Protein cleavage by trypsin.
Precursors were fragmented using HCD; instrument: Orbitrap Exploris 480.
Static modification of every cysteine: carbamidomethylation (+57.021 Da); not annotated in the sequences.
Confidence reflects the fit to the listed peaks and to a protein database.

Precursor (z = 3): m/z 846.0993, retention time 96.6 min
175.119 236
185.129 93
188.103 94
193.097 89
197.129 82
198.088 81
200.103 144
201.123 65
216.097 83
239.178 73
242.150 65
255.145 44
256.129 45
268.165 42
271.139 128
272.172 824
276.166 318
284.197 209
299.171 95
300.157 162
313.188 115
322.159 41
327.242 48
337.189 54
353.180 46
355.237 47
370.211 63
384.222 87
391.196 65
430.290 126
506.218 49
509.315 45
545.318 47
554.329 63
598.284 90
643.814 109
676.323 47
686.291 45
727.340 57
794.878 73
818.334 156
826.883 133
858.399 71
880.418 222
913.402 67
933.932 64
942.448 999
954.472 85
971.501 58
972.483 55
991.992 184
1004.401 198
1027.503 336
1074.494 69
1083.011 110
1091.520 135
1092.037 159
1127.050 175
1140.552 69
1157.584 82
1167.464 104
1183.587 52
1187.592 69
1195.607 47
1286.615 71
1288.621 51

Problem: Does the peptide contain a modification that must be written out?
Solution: No reportable modification.

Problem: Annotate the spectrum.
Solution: y1 +R = 175.12, y3 +VR = 430.29, y4 +D = 545.32, y8 = 971.50, y9 +W = 1157.58, y10 +E = 1286.62, y10 2+ = 643.81, y14 2+ = 858.40, y16 2+ +PA = 942.45, y17 2+ +V = 991.99, y18 2+ +A = 1027.50, y19 2+ +Q = 1091.52, y20 2+ +A = 1127.05, y21 2+ +L = 1183.59, b3 +VAL = 284.20, b4 +A = 355.24, b6 +QA = 554.33, y8-NH3 = 954.47, y9-NH3 = 1140.55, y16-NH3 2+ = 933.93, y19-NH3 2+ = 1083.01, a4 = 327.24, int AL = 185.13, int VP = 197.13, int AQ = 200.10, int PAS = 256.13, int AVP = 268.17, int AQA = 271.14, int QAV = 299.17, int LAQ = 313.19, int AQAV = 370.21, int ALAQ = 384.22, int PASVQD = 598.28

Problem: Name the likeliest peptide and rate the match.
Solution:
1. VALAQAVPASVQDEWPEAEDVRR: high, 99%

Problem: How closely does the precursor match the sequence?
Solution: The m/z should be 846.0979 in theory, so the error is +1.7 ppm.

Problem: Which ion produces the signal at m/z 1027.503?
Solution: The signal at m/z 1027.503 corresponds to y18 2+, namely the last 18 residues (AVPASVQDEWPEAEDVRR), charge 2+.

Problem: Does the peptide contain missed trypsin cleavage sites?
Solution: It contains 1, located after R22.

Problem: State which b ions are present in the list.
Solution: b3, b4 and b6.